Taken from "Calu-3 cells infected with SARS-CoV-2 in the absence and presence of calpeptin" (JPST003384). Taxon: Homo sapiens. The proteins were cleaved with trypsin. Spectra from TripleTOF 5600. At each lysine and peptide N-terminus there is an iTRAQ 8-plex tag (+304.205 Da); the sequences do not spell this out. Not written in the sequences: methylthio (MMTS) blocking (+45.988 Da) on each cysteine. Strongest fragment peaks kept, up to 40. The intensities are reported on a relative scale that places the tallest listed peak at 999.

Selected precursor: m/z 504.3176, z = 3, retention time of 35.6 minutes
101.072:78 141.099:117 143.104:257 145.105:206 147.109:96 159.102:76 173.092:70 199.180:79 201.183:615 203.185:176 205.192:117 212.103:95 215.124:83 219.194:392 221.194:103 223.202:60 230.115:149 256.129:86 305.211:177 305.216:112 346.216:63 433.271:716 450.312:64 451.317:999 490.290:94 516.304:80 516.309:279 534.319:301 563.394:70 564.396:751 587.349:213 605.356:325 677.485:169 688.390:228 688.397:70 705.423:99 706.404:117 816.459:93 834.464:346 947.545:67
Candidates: {"QTATQLLK": "secure"}
Molecular formula: C53[13C]14H119N17[15N]2O19 | Precursor error: -2.0 ppm | Cleavages seen: 7 of 7 | Protein: Large ribosomal subunit protein eL8 (RPL7A, P62424) | Residues: 90-97 | Species: Homo sapiens | Stretches of unproven order: none
Annotation:
101.072 78 imm. Q
141.099 117 ?
143.104 257 ?
145.105 206 ?
147.109 96 ?
159.102 76 ?
173.092 70 internal TA
199.180 79 ?
201.183 615 ?
203.185 176 ?
205.192 117 ?
212.103 95 internal TQ-H2O
215.124 83 ?
219.194 392 ?
221.194 103 ?
223.202 60 ?
230.115 149 internal TQ
256.129 86 ?
305.211 177 intact tag
305.216 112 ?
346.216 63 ?
433.271 716 b1+
450.312 64 ?
451.317 999 y1+
490.290 94 ?
516.304 80 ?
516.309 279 b2-H2O+
534.319 301 b2+
563.394 70 ?
564.396 751 y2+
587.349 213 b3-H2O+
605.356 325 b3+
677.485 169 y3+
688.390 228 b4-H2O+
688.397 70 ?
705.423 99 ?
706.404 117 b4+
816.459 93 b5-H2O+
834.464 346 b5+
947.545 67 b6+